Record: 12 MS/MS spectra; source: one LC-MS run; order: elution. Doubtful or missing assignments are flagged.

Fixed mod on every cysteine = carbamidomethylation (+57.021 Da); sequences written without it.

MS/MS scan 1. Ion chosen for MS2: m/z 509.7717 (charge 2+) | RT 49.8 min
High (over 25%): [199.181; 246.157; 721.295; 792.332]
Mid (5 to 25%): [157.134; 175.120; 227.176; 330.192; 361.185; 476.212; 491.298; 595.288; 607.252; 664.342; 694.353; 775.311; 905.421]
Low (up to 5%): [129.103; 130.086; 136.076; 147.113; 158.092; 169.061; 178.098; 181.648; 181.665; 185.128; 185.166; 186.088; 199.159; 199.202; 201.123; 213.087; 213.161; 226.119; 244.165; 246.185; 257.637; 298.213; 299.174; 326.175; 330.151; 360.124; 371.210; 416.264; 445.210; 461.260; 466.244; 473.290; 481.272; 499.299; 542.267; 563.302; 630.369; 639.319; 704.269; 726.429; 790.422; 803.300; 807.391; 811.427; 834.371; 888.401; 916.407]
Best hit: LDNLM[+15.9949]AVAR
Match confidence: 0.90
Elemental formula: C42H75N13O14S
Error: +1.1 ppm
Protein: Possible conserved protein CpsA (cpsA, O06347)
Species: Mycobacterium tuberculosis
Matched peaks: y1-NH3 158.09 | y1 175.12 | a2 201.12 | y2 246.16 | y4 416.26 | y5-CH4SO 499.30 | y5 563.30 | y7-CH4SO 726.43 | y7 790.42
Apparently also in the isolation window: LLANMDDAR (2+), giving b2 227.18 | b3 298.21 | y3 361.19 | y4 476.21 | y5 607.25 | y6 721.30 | y7 792.33 | y8 905.42

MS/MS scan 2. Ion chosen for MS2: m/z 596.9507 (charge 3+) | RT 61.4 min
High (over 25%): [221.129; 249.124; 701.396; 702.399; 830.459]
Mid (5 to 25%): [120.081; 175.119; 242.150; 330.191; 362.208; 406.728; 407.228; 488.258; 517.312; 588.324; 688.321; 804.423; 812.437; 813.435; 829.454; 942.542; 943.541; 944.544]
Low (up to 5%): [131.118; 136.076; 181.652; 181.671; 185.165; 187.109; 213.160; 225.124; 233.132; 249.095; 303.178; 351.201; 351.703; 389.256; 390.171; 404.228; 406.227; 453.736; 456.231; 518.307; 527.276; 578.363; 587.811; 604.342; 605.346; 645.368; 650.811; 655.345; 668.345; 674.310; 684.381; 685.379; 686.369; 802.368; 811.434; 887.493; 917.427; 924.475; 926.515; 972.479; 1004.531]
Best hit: M[+15.9949]LEVEQAGIQM[+15.9949]AGHSR
Match confidence: 0.90
Elemental formula: C72H121N23O26S2
Error: +0.5 ppm
Protein: PspA protein (pspA, P9WHP5)
Species: Mycobacterium tuberculosis
Matched peaks: y1 175.12 | a2 233.13 | b3 390.17 | y4 456.23 | y5 527.28 | y12(2+) 650.81 | y6 674.31 | y7 802.37 | y9 972.48
Apparently also in the isolation window: TFIQPSQTIR (2+), giving b2 249.12 | b3 362.21 | y3 389.26 | y4 517.31 | y5 604.34 | y6 701.40 | y7 829.45 | y8 942.54

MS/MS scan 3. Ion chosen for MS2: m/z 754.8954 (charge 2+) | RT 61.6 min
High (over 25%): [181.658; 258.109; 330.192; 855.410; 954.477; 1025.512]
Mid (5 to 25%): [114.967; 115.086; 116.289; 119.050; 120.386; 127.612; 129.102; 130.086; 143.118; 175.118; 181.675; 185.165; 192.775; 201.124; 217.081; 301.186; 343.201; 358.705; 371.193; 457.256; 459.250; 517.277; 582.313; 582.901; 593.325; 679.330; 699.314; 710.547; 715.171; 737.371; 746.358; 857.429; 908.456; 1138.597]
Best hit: AEGLLAVTGDGAHAAR
Match confidence: 0.90
Elemental formula: C63H105N21O22
Error: +1.3 ppm
Protein: Carbamoyl phosphate synthase large chain (carB, P9WPK3)
Species: Mycobacterium tuberculosis
Matched peaks: y1 175.12 | b3 258.11 | a4 343.20 | b4 371.19 | y6 582.31 | y7-H2O 679.33 | y9 855.41 | y10 954.48 | y11 1025.51 | y12 1138.60

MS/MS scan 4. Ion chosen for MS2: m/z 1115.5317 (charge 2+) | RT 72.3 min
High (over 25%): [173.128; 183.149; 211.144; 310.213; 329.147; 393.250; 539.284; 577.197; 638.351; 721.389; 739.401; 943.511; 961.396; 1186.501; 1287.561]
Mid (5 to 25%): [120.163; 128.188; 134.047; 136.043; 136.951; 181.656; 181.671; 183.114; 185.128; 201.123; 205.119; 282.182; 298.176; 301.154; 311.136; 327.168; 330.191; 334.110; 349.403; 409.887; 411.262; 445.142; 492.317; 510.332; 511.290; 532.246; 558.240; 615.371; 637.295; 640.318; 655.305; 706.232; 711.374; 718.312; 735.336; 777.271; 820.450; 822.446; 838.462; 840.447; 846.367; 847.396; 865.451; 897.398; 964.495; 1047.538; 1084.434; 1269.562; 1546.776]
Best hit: LAAEM[+15.9949]GEQDPGATPSGSPIVTVS
Match confidence: 0.90
Elemental formula: C93H152N24O37S
Error: +0.8 ppm
Protein: 4-hydroxy-3-methylbut-2-en-1-yl diphosphate synthase (flavodoxin) (ispG, P9WKG3)
Species: Mycobacterium tuberculosis
Matched peaks: b2 185.13 | y2 205.12 | internal SPI 298.18 | internal PIV 310.21 | internal PGAT 327.17 | internal PSGS 329.15 | internal PIVT 411.26 | internal PIVTV 510.33 | b5 532.25 | internal PSGSPI 539.28 | y6 615.37 | b7 718.31 | b8 846.37 | b9-CH4SO 897.40 | y10 943.51 | b9 961.40 | b12 1186.50 | b13 1287.56

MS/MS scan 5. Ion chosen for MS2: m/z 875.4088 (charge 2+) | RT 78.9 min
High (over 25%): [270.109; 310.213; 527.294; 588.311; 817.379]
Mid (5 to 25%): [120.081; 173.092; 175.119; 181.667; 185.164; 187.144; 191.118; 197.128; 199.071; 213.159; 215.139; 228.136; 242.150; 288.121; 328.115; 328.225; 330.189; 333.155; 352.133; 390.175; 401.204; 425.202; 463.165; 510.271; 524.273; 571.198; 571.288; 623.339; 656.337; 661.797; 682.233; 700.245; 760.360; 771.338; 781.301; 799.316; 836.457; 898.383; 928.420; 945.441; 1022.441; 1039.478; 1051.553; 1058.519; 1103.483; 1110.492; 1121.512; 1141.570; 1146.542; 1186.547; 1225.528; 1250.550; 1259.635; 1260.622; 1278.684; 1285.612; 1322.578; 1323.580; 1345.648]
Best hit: DTALVFGQM[+15.9949]DEPPGTR
Match confidence: 0.90
Elemental formula: C74H116N20O27S
Error: -0.5 ppm
Protein: ATP synthase subunit beta (atpD, P9WPU5)
Species: Mycobacterium tuberculosis
Matched peaks: imm(F) 120.08 | y1 175.12 | b2-H2O 199.07 | b3-H2O 270.11 | b3 288.12 | b4 401.20 | y5-NH3 510.27 | y5 527.29 | y6 656.34 | y10-CH4SO 1039.48 | y10 1103.48 | y11-CH4SO 1186.55 | y11 1250.55 | y12-CH4SO 1285.61
Apparently also in the isolation window: ITIVPDDGGEEVVYDK (2+), giving b2 215.14 | b3 328.23 | y3 425.20 | y4 524.27 | y5 623.34 | y10 1110.49 | y11 1225.53 | y12 1322.58

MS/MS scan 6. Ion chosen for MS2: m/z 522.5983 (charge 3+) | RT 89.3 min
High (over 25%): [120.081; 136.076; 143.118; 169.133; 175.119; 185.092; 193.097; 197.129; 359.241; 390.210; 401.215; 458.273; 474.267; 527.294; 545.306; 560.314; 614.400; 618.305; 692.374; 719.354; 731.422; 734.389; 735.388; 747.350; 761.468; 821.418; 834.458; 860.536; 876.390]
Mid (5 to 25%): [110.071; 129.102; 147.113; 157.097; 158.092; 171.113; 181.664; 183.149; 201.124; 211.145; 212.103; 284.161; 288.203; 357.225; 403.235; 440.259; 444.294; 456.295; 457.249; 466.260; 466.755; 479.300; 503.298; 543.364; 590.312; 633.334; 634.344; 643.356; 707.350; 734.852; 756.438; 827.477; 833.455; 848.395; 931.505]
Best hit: GIMSGAGTALM[+15.9949]GIGSAR
Match confidence: 0.90
Elemental formula: C63H112N20O22S2
Error: +1.9 ppm
Protein: Cell division protein FtsZ (ftsZ, P9WN95)
Species: Mycobacterium tuberculosis
Matched peaks: a2 143.12 | y1-NH3 158.09 | b2 171.11 | y1 175.12 | y4 390.21 | y5 503.30 | y6 560.31 | y7-CH4SO 643.36 | y7 707.35 | y8-CH4SO 756.44 | y9-CH4SO 827.48
Apparently also in the isolation window: RVTTCEEFADALR (3+), giving y2 288.20 | b3 357.23 | y3 359.24 | b4 458.27 | y4 474.27 | y5 545.31 | b5 618.31 | y6 692.37 | b6 747.35 | y7 821.42 | b7 876.39

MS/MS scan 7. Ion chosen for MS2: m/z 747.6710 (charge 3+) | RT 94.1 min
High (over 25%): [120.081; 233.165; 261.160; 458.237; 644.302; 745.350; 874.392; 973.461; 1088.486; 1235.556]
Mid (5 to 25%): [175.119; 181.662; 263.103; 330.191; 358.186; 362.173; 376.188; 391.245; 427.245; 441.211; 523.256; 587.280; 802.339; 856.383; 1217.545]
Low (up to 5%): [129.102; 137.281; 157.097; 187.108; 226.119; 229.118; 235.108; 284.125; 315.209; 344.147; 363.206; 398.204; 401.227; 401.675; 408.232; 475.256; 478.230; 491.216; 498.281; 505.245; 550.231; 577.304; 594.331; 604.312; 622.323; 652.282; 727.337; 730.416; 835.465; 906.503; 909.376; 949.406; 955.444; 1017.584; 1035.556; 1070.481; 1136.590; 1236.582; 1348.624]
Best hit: AAM[+15.9949]QYAQEVAGGVFPADEHSF
Match confidence: 0.60
Matched peaks: imm(F) 120.08 | b3-CH4SO 226.12 | y2-H2O 235.11 | y6-H2O(2+) 344.15 | y7(2+) 401.68 | b6 652.28 | y7 802.34 | b8 909.38 | y8 949.41
Apparently also in the isolation window: FLFDVETGEPGER (2+), giving y1 175.12 | b2 261.16 | b3 408.23 | y4 458.24 | b4 523.26 | y5 587.28 | b5 622.32 | y6 644.30 | y7 745.35 | y8 874.39 | y9 973.46 | y10 1088.49 | y11 1235.56

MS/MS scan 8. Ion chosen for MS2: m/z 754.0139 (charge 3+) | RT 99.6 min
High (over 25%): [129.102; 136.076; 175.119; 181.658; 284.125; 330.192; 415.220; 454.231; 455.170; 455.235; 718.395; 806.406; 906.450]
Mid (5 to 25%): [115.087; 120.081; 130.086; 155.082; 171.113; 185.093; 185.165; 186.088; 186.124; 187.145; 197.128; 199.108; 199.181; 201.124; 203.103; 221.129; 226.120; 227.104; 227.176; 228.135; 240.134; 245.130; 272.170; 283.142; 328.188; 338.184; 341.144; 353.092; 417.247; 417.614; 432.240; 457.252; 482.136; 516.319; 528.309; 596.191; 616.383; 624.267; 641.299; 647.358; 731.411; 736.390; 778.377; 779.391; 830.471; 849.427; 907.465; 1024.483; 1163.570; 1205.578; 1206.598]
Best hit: TFGLETM[+15.9949]CVGGGQGMAMVIER
Match confidence: 0.90
Elemental formula: C93H154N26O31S4
Error: +1.9 ppm
Protein: Probable beta-ketoacyl CoA thiolase FadA3 (fadA3, O53422)
Species: Mycobacterium tuberculosis
Matched peaks: imm(F) 120.08 | y1 175.12 | a2 221.13 | y3 417.25 | y4 516.32 | y5 647.36 | y6 718.40 | y7 849.43 | y8 906.45 | y12 1205.58

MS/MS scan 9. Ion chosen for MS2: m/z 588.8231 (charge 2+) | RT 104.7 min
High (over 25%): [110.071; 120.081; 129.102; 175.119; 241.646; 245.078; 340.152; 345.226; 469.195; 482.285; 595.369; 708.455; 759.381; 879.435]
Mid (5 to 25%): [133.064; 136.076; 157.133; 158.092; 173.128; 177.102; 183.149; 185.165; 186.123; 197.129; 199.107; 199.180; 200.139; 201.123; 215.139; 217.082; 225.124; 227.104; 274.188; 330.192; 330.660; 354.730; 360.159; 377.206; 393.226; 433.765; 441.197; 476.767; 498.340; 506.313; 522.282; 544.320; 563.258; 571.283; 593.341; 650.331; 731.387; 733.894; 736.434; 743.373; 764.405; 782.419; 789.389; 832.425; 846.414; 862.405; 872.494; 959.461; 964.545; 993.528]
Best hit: [-17.0265]-QLDELLHAVR
Match confidence: 0.99
Elemental formula: C52H85N15O16
Error: +1.5 ppm
Protein: Alanine racemase (alr, P9WQA9)
Species: Mycobacterium tuberculosis
Matched peaks: imm(H) 110.07 | y1-NH3 158.09 | y1 175.12 | a2 197.13 | internal DE-CO 217.08 | b2 225.12 | internal DE 245.08 | y2 274.19 | b3 340.15 | y3 345.23 | y6(2+) 354.73 | a4 441.20 | b4 469.20 | y8(2+) 476.77 | y4 482.29 | y5 595.37 | y6 708.46 | b7 832.43

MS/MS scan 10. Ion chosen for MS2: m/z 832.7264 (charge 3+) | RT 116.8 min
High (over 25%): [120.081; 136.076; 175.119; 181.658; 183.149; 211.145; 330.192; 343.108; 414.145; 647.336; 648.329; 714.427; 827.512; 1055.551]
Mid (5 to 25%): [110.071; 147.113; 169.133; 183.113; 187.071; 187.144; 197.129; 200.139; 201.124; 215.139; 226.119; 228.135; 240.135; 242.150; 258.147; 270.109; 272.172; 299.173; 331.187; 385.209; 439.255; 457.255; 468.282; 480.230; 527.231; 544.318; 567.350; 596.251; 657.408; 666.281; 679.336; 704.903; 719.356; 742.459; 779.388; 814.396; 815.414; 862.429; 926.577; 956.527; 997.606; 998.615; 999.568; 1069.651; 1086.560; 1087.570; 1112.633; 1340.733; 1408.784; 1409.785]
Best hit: QFGESISTFQAVQFM[+15.9949]LADMAMK
Match confidence: 0.60
Matched peaks: imm(F) 120.08 | y1 147.11 | y4 480.23 | y7 779.39
Apparently also in the isolation window: VSPLAVQMIM[+15.9949]PNGAAAVIGLQLGAR (3+), giving y1 175.12 | b5 468.28 | y5 544.32 | b6 567.35 | y6 657.41 | y7 714.43 | y8 827.51 | y9 926.58

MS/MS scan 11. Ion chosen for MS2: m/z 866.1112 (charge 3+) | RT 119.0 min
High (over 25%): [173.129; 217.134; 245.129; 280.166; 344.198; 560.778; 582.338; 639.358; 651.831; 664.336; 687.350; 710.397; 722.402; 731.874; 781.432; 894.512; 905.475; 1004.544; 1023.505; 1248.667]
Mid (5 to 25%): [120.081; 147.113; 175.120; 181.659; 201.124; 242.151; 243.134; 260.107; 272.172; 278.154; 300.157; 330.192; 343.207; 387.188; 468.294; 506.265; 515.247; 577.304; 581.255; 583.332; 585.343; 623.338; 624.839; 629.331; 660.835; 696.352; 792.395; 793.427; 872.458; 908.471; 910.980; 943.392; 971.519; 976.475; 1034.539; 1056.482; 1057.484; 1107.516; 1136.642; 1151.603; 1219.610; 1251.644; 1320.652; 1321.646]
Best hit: TVGELFGSGQMQLPFVLQSAEVMK
Match confidence: 0.99
Elemental formula: C116H186N28O35S2
Error: +1.6 ppm
Protein: Methionine synthase (metH, O33259)
Species: Mycobacterium tuberculosis
Matched peaks: imm(F) 120.08 | y1 147.11 | a2 173.13 | b2 201.12 | y2 278.15 | internal GEL 300.16 | internal PFV 344.20 | b4 387.19 | y4 506.27 | y5 577.30 | internal PFVLQ 585.34 | y11(2+) 624.84 | b6-H2O 629.33 | y6 664.34 | y7 792.40 | y8 905.48 | b10 976.48 | y9 1004.54 | b11 1107.52 | y11 1248.67
Apparently also in the isolation window: HGLALMVADDPVTAALELAAGPAAAPR (3+), giving y1 175.12 | y2 272.17 | y3 343.21 | y6 582.34 | b6 623.34 | y7 639.36 | y8 710.40 | b7 722.40 | y9 781.43 | y10 894.51 | b9 908.47 | y12 1136.64 | b12 1219.61

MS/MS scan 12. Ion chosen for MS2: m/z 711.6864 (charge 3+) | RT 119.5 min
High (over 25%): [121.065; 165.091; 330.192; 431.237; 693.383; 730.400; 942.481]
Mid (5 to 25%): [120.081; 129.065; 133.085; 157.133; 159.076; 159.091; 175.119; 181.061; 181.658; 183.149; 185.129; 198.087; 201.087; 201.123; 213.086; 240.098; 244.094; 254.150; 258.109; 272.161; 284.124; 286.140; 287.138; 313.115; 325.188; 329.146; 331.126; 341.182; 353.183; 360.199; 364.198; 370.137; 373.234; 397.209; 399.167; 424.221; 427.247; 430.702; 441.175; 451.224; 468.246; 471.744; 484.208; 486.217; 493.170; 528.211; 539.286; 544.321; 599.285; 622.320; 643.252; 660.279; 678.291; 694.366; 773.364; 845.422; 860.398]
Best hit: QWDTFLSAELPDWLAANR
Match confidence: 0.90
Elemental formula: C98H141N25O29
Error: +2.2 ppm
Protein: MPT51/MPB51 antigen (mpt51, P9WQN7)
Species: Mycobacterium tuberculosis
Matched peaks: imm(F) 120.08 | imm(W) 159.09 | y1 175.12 | internal LSA-H2O 254.15 | internal LSA 272.16 | y3 360.20 | internal PDW 399.17 | y4 431.24 | y8(2+) 471.74 | y5 544.32 | b5-H2O 660.28 | b5 678.29 | y6 730.40 | b6-H2O 773.36 | y7 845.42 | b7-H2O 860.40 | y8 942.48

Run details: The sample under study is from Mycobacterium tuberculosis H37Rv. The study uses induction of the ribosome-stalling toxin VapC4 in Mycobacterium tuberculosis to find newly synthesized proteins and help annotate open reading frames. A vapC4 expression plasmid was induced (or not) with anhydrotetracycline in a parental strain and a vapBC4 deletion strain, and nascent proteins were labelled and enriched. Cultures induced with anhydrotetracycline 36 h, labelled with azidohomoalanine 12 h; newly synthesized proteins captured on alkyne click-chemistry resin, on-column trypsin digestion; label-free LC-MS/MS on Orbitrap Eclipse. Protease used: trypsin. MS instrument: Orbitrap Eclipse.